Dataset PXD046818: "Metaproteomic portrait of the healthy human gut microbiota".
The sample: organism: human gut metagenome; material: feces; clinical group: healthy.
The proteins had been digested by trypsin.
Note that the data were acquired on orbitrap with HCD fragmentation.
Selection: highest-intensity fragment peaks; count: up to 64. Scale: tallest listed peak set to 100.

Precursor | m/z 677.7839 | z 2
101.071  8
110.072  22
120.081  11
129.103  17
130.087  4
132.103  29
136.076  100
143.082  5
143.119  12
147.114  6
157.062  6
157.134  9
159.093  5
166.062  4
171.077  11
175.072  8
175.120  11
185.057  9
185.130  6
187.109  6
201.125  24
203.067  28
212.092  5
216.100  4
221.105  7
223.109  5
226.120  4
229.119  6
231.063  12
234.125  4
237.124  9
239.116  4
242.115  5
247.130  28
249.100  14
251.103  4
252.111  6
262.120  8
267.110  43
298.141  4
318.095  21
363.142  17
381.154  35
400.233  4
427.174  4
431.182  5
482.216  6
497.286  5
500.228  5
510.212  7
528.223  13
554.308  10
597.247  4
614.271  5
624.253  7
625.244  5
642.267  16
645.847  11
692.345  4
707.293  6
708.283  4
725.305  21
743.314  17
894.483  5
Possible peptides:
1. EHNFNTYSDDI (confidence 99%)
Modified residues: none
Theoretical neutral mass: 1353.5473 Da
Error: +4.4 ppm
Backbone bonds with an ion: 7 of 10
Neutral mass: 1353.553 Da
Cleavage: one end was not made by the enzyme
Peak identities:
136.076	Imm-Y
267.110	b2+
381.154	b3+
132.103	y1+
203.067	int. SD
247.130	y2+
110.072	Imm-H
318.095	int. SDD
725.305	b6-H2O+
363.142	b3-H2O+
743.314	b6+
642.267	b5+
249.100	b2-H2O+
528.223	b4+
231.063	int. DD
120.081	Imm-F
185.057	int. SD-H2O
262.120	int. NF
175.072	int. SD-CO
510.212	b4-H2O+
624.253	b5-H2O+
252.111	int. HN
229.119	y2-H2O+
500.228	a4+
614.271	a5+
431.182	y4-H2O+
223.109	int. YS-CO
625.244	b5-NH3+
251.103	int. YS
216.100	int. NT
234.125	int. NF-CO
239.116	a2+